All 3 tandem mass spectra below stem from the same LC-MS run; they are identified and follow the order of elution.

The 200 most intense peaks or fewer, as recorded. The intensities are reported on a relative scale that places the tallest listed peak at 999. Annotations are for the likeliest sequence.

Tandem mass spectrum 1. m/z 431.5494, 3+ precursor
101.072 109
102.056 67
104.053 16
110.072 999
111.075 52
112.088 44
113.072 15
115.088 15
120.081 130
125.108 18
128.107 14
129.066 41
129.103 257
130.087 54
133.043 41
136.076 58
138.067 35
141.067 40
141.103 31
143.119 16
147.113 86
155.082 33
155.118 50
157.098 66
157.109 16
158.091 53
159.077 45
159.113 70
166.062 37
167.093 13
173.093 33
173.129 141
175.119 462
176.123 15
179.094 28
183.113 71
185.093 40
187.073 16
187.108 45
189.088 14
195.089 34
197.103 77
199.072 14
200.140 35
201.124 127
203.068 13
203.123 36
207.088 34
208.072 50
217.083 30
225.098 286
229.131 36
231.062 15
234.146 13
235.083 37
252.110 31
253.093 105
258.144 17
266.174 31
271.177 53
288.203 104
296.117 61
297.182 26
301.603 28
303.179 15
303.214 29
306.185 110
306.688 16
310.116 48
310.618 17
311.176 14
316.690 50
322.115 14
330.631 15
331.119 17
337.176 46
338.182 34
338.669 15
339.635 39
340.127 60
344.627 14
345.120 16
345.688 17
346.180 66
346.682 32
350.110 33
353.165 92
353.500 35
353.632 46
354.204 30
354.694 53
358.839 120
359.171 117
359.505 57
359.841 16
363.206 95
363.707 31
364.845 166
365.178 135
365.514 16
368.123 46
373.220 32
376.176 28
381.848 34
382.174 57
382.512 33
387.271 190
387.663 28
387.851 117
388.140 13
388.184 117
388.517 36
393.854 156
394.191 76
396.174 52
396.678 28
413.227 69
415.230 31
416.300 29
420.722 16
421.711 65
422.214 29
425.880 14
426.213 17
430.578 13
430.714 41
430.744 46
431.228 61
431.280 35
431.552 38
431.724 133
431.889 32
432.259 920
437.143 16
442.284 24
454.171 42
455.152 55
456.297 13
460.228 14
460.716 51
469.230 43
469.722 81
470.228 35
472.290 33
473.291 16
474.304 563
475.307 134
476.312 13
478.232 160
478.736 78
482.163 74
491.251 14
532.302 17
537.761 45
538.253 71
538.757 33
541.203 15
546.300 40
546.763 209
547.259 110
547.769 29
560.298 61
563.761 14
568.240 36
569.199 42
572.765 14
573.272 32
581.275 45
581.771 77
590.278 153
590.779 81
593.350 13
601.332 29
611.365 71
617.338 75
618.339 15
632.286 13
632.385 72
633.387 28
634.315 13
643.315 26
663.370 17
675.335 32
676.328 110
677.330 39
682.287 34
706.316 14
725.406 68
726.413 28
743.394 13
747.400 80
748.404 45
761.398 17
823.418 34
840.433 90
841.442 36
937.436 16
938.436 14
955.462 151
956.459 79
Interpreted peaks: y1 +R (175.119), y2 +L (288.203), y3 +V (387.271), y4 +S (474.304), y5 +H (611.365), y5²⁺ (306.185), y6 +N (725.406), y6²⁺ (363.206), y7 +D (840.433), y7²⁺ (420.722), y8 +D (955.462), y8²⁺ (478.232), y9²⁺ +H (546.763), y9³⁺ (364.845), y10²⁺ +S (590.278), y10³⁺ (393.854), b2 +LS (201.124), b5 +HDD (568.240), y1-H2O (157.109), y1-NH3 (158.091), y2-NH3 (271.177), y4-H2O (456.297), y5-H2O (593.350), y5-H2O²⁺ (297.182), y6-H2O²⁺ (354.204), y6-NH3²⁺ (354.694), y8-H2O²⁺ (469.230), y8-NH3²⁺ (469.722), y9-H2O²⁺ (537.761), y9-NH3²⁺ (538.253), y10-H2O²⁺ (581.275), y10-NH3²⁺ (581.771), b2-H2O (183.113), a2 (173.129), p³⁺ (431.552), SV-CO internal (159.113), SV internal (187.108), SH-CO internal (197.103), DD-CO internal (203.068), SH-H2O internal (207.088), SH internal (225.098), DD internal (231.062), NH internal (252.110), HD internal (253.093), SHD-H2O internal (322.115), SHD internal (340.127), HDD internal (368.123), DNHS internal (454.171), SHDD internal (455.152), HDDN internal (482.163), immonium H (110.072), immonium R-NH3 (112.088), immonium H 13C (111.075), y1 13C (176.123), y5²⁺ 13C (306.688), y6²⁺ 13C (363.707), y9³⁺ 13C (365.178), y9³⁺ 13C2 (365.514), y10³⁺ 13C (394.191), p³⁺ 13C (431.889), y8-NH3²⁺ 13C (470.228), y4 13C (475.307), y4 13C2 (476.312), y8²⁺ 13C (478.736), y9-NH3²⁺ 13C (538.757), y9²⁺ 13C (547.259), y10²⁺ 13C (590.779), y6 13C (726.413), y7 13C (841.442), y8 13C (956.459)
ID: LSHDDNHSVLR
Estimated probability: 99%
Alternatives: none
Modified residues: none | Calculated mass: 1291.6269 Da

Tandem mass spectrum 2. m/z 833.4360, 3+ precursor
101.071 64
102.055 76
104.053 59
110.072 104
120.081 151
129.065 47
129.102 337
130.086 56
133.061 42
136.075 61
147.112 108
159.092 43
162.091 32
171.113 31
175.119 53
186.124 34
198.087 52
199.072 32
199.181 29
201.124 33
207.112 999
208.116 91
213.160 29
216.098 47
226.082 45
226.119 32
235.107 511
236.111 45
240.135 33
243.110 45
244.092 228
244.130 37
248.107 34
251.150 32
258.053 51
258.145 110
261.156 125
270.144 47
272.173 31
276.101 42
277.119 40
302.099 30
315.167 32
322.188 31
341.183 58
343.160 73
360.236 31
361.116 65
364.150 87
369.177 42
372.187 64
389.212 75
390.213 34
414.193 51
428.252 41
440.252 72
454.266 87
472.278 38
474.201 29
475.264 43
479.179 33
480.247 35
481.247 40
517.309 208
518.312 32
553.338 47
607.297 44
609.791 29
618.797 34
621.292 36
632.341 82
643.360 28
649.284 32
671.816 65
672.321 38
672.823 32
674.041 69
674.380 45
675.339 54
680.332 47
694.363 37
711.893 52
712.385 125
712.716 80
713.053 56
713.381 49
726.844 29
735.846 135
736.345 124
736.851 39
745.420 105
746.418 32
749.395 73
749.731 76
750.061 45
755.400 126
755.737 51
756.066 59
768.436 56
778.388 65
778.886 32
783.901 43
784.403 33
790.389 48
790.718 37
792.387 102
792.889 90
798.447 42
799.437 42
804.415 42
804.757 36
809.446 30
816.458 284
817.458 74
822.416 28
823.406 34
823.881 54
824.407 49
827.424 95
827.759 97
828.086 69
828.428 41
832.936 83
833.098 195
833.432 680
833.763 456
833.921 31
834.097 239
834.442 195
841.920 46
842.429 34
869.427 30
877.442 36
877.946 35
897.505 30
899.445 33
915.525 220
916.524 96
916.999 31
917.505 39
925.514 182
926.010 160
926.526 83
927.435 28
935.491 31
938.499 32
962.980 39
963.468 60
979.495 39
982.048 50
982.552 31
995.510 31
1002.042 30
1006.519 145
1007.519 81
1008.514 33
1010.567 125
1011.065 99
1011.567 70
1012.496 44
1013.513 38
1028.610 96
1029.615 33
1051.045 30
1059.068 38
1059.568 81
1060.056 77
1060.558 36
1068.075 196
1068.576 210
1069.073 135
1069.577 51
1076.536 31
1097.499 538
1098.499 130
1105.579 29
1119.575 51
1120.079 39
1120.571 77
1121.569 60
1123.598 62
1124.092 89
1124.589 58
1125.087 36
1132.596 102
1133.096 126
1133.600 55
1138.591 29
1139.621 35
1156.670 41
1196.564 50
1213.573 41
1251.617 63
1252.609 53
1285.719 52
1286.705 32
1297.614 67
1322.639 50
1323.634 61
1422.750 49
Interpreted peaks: y1 +K (147.112), y2 +N (261.156), y3 +Q (389.212), y4 +K (517.309), y5 +D (632.341), y6 +L (745.420), y7 +A (816.458), y8 +V (915.525), y9 +L (1028.610), y10 +Q (1156.670), y11 +E (1285.719), y11²⁺ (643.360), y12²⁺ +H (711.893), y13²⁺ +L (768.436), y16²⁺ +GKE (925.514), y17²⁺ +I (982.048), y18²⁺ +G (1010.567), y19²⁺ +N[Deamidated] (1068.075), y19³⁺ (712.385), y20²⁺ +E (1132.596), y20³⁺ (755.400), b2 +SF (235.107), b3 +E (364.150), b4 +N[Deamidated] (479.179), b6 +GI (649.284), b10 (1076.536), b11 +H (1213.573), b11²⁺ (607.297), b12²⁺ +E (671.816), b13²⁺ +Q (735.846), b14²⁺ +L (792.387), b15²⁺ +V (841.920), b16²⁺ +A (877.442), b20²⁺ (1119.575), y1-H2O (129.102), y1-NH3 (130.086), y2-NH3 (244.130), y3-NH3 (372.187), y7-H2O (798.447), y7-NH3 (799.437), y8-H2O (897.505), y16-NH3²⁺ (916.999), y18-NH3²⁺ (1002.042), y19-H2O²⁺ (1059.068), y19-NH3²⁺ (1059.568), y20-H2O²⁺ (1123.598), b11-NH3 (1196.564), b13-H2O²⁺ (726.844), a2 (207.112), a6 (621.292), p-H2O³⁺ (827.424), p³⁺ (833.432), GI internal (171.113), GK internal (186.124), LV internal (213.160), KE-H2O internal (240.135), QN internal (243.110), LH internal (251.150), KE internal (258.145), FE internal (277.119), EN[Deamidated]G internal (302.099), GKE internal (315.167), N[Deamidated]GIG internal (343.160), IGKE internal (428.252), immonium Q (101.071), immonium E (102.055), immonium H (110.072), immonium F (120.081), a2 13C (208.116), b2 13C (236.111), y3 13C (390.213), y4 13C (518.312), b12²⁺ 13C (672.321), b12²⁺ 13C2 (672.823), y19³⁺ 13C (712.716), y19³⁺ 13C2 (713.053), y19³⁺ 13C3 (713.381), b13²⁺ 13C (736.345), b13²⁺ 13C2 (736.851), y6 13C (746.418), y20³⁺ 13C (755.737), y20³⁺ 13C2 (756.066), b14²⁺ 13C (792.889), y7 13C (817.458), p-H2O³⁺ 13C (827.759), p-H2O³⁺ 13C2 (828.086), p-H2O³⁺ 13C3 (828.428), p³⁺ 13C (833.763), p³⁺ 13C2 (834.097), b15²⁺ 13C (842.429), b16²⁺ 13C (877.946), y8 13C (916.524), y16-NH3²⁺ 13C (917.505), y16²⁺ 13C (926.010), y17²⁺ 13C (982.552), y18²⁺ 13C (1011.065), y18²⁺ 13C2 (1011.567), y9 13C (1029.615), y19²⁺ 13C (1068.576), y19²⁺ 13C2 (1069.073), y19²⁺ 13C3 (1069.577), b20²⁺ 13C (1120.079), y20-H2O²⁺ 13C (1124.092), y20-H2O²⁺ 13C2 (1124.589), y20-H2O²⁺ 13C3 (1125.087), y20²⁺ 13C (1133.096), y20²⁺ 13C2 (1133.600)
ID: SFEN[Deamidated]GIGKELHEQLVALDKQNK
Estimated probability: 99%
Alternatives: none
Modified residues: deamidation on N4 | Calculated mass: 2497.2813 Da
Probably co-isolated: MNDIVKEFEDRGFVQVDDGRK (3+, m/z 833.08): y3 (360.236), b3 (361.116), b4 (474.201), y4 (475.264), y10 (1120.571)

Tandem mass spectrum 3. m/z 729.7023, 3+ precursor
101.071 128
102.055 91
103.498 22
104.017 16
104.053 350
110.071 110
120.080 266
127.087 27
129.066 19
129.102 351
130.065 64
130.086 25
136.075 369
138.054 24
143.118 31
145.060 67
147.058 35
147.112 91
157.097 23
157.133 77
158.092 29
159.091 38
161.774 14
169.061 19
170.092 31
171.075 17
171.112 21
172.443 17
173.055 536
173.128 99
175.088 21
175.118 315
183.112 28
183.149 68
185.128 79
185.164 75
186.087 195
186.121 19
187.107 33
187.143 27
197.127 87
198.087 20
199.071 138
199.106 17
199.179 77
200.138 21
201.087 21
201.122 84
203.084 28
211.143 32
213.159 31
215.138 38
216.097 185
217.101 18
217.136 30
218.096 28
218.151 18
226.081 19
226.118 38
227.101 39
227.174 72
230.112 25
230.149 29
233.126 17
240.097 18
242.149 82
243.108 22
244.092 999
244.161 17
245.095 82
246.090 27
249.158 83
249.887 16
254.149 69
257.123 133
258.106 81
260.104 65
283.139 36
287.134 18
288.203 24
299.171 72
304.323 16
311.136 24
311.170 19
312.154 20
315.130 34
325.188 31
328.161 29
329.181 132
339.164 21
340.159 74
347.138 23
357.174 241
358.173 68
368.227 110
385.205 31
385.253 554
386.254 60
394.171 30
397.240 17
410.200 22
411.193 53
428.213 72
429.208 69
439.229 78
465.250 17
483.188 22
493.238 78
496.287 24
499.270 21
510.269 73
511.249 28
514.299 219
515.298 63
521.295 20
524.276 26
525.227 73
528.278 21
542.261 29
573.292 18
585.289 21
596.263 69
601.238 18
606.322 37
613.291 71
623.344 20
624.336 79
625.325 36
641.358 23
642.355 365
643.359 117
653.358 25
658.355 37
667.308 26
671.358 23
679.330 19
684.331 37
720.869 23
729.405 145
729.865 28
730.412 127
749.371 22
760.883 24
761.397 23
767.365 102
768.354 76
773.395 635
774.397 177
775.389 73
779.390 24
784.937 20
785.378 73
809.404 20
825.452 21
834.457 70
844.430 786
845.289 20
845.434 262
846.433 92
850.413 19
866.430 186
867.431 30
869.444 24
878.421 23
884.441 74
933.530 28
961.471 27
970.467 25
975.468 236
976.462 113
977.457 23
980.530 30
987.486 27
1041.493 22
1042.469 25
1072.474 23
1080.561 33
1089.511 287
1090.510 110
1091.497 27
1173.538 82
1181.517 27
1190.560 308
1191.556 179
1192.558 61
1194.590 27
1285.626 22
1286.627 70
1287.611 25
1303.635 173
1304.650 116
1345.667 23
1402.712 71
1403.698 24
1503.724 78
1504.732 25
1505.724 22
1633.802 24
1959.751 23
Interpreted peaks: y1 +R (175.118), y2 +L (288.203), y3 +P (385.253), y4 +E (514.299), y5 +Q (642.355), y6 +M (773.395), y7 +A (844.430), y8 +M (975.468), y9 +N (1089.511), y10 +T (1190.560), y11 +L (1303.635), y12 +V (1402.712), b2 +DG (173.055), b3 +A (244.092), b4 +I (357.174), b5 +A (428.213), b6 +N (542.261), b7 +A (613.291), b8 +A (684.331), b9 +T (785.378), b10 +V (884.441), y1-NH3 (158.092), y3-NH3 (368.227), y4-H2O (496.287), y5-H2O (624.336), y5-NH3 (625.325), y9-NH3 (1072.474), y10-NH3 (1173.538), y11-H2O (1285.626), y11-NH3 (1286.627), y14-NH3²⁺ (779.390), b3-H2O (226.081), b4-H2O (339.164), b5-H2O (410.200), b6-NH3 (525.227), b7-NH3 (596.263), b8-NH3 (667.308), b9-H2O (767.365), b9-NH3 (768.354), b10-H2O (866.430), b12-H2O (1080.561), b13-H2O (1194.590), a2 (145.060), a3 (216.097), a4 (329.181), GA internal (129.066), AI-CO internal (157.133), TV-CO internal (173.128), MA-CO internal (175.088), TV-H2O internal (183.112), PL-CO internal (183.149), AI internal (185.128), VL-CO internal (185.164), AN internal (186.087), LT-CO internal (187.143), LT-H2O internal (197.127), EP-CO internal (199.106), TV internal (201.122), MA internal (203.084), PL internal (211.143), VL internal (213.159), LT internal (215.138), NM-CO internal (218.096), EP internal (227.101), QE-CO internal (230.112), QE-H2O internal (240.097), GAI internal (242.149), NM internal (246.090), ANA internal (257.123), QE internal (258.106), MQ internal (260.104), IAN internal (299.171), ANAA internal (328.161), TNM internal (347.138), NAAT internal (358.173), immonium Q (101.071), immonium E (102.055), immonium M (104.053), a3 13C (217.101), b3 13C (245.095), y3 13C (386.254), y4 13C (515.298), y5 13C (643.359), y6 13C (774.397), y7 13C (845.434), y7 13C2 (846.433), b10-H2O 13C (867.431), y9 13C (1090.510), y10 13C (1191.556), y10 13C2 (1192.558), y11 13C (1304.650)
ID: DGAIANAATVLTNMAMQEPLR
Estimated probability: 99%
Alternatives: none
Modified residues: none | Calculated mass: 2186.0824 Da

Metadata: Sample organism: Homo sapiens. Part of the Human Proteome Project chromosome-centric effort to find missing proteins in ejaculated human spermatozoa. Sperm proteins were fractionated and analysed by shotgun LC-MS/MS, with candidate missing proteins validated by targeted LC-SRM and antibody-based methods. The protease here was trypsin. Fragmentation by HCD.